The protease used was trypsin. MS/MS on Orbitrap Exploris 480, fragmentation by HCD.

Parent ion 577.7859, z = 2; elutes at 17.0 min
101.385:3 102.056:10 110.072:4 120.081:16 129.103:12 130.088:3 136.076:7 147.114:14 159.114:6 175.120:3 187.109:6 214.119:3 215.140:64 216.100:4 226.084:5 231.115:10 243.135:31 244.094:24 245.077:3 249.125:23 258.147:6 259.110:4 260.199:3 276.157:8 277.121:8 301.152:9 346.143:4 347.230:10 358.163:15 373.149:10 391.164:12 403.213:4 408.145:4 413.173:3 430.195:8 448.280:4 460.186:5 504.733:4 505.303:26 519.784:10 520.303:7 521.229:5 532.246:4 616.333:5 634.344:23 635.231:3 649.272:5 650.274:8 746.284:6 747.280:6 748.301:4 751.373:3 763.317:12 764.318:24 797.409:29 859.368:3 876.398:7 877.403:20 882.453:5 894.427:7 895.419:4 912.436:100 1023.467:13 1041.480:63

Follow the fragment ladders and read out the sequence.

The precursor, m/z 577.7859 with charge state 2+, has neutral mass 1153.557 Da.

Starting from water plus a proton (19.018), the y series reads from the C-terminus:
y1 147.114: +128.096 = K
y2 260.199: +113.085 = L/I
y3 347.230: +87.031 = S
y4 448.280: +101.050 = T
y5 505.303: +57.023 = G
y6 634.344: +129.041 = E
y7 797.409: +163.065 = Y
y8 912.436: +115.027 = D
y9 1041.480: +129.044 = E
Going from the last y ion to the whole peptide (MH+): 113.08 = L/I

b series, reading in from the N-terminus, initial value a proton (1.007):
b2 243.135: +242.128 = tentatively E + L/I, or K + N, order unknown
b3 358.163: +115.028 = D
b4 521.229: +163.066 = Y
b5 650.274: +129.045 = E

The peptide comes out as IEDYEGTSLK, calculated mass 1153.550 Da. The masses do not tell L from I, so that choice is not read from the ladders.

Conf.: 99%
Fragment matches:
912.436  y8
215.140  a2
1041.480  y9
243.135  b2
797.409  y7
505.303  y5
634.344  y6
358.163  b3
147.114  y1
1023.467  y9-18
129.103  y1-18
102.056  immonium E
347.230  y3
650.274  b5
136.076  immonium Y
894.427  y8-18
616.333  y6-18
521.229  b4
448.280  y4
895.419  y8-17
408.145  internal EDY
260.199  y2
130.088  y1-17
245.077  internal ED